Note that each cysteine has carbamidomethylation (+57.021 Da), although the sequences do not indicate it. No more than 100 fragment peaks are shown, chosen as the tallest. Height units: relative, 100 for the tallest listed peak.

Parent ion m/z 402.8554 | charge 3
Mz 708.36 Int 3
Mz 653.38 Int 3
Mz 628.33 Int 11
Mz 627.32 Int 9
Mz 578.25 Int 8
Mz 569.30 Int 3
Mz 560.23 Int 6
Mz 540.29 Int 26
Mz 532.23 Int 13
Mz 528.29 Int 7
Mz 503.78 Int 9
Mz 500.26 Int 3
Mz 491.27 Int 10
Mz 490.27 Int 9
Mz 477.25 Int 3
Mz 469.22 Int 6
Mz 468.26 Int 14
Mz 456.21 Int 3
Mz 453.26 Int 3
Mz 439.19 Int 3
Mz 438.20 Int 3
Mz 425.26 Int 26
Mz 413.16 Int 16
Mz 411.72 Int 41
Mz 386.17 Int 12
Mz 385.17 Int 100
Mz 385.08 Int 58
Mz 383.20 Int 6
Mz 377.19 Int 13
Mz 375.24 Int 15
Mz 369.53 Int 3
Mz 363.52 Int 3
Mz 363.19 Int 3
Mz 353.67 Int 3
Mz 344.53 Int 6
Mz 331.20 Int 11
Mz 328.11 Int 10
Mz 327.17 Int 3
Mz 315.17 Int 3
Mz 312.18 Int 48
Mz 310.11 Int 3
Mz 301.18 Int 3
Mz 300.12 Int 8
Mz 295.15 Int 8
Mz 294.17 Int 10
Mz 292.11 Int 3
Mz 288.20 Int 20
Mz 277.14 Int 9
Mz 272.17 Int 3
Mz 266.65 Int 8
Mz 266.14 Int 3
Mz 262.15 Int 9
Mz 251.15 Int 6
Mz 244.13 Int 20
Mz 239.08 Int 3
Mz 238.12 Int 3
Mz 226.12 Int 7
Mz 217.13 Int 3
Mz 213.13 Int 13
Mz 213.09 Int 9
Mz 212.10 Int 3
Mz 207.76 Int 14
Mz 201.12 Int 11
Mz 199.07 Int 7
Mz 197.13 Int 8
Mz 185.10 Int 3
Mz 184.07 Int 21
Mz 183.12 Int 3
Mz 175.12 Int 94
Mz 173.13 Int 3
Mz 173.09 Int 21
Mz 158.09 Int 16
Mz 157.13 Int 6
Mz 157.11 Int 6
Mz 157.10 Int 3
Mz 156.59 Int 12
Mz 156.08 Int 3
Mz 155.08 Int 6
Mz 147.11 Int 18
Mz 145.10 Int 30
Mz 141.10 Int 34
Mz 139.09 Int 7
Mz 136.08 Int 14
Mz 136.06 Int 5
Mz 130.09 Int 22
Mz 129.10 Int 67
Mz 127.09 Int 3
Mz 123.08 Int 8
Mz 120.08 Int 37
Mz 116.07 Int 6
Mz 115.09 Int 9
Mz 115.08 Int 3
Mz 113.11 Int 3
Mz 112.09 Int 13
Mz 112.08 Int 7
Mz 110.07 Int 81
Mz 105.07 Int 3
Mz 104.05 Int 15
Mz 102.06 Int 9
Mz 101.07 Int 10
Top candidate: KDT(+79.97)EIDIHR
Confidence: 0.99
Other candidates: nothing close
Modifications: phosphorylation on T3; Elemental formula: C47H80N15O20P; Share of listed intensity explained: 31%; Cleavages seen: 6 of 8; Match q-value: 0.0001; Observed mass: 1205.544 Da
Fragment assignments:
mz,ion
102.06,E immonium
110.07,H immonium
112.09,R-17 immonium
156.59,y2^2+
157.11,y1-18
158.09,y1-17
175.12,y1
213.13,y3^2+
226.12,b2-18
244.13,b2
294.17,y2-18
295.15,y2-17
312.18,y2
327.17,b3-98
383.20,y6-17^2+
425.26,y3
439.19,b7-18^2+
456.21,b4-98
540.29,y4
569.30,b5-98
653.38,y5

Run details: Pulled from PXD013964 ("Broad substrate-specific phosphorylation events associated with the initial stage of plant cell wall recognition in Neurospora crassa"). The biological material was derived from Neurospora crassa. Sample conditions: strain: FGSC 2489; genotype: wild type; medium: Vogel's salts, pre-grown on 2% sucrose; treatment: cellobiose; dose: 0.5%; time: 2 minute; extract: IMAC phosphopeptide enrichment. Protein cleavage by trypsin. The spectra were recorded on Q Exactive.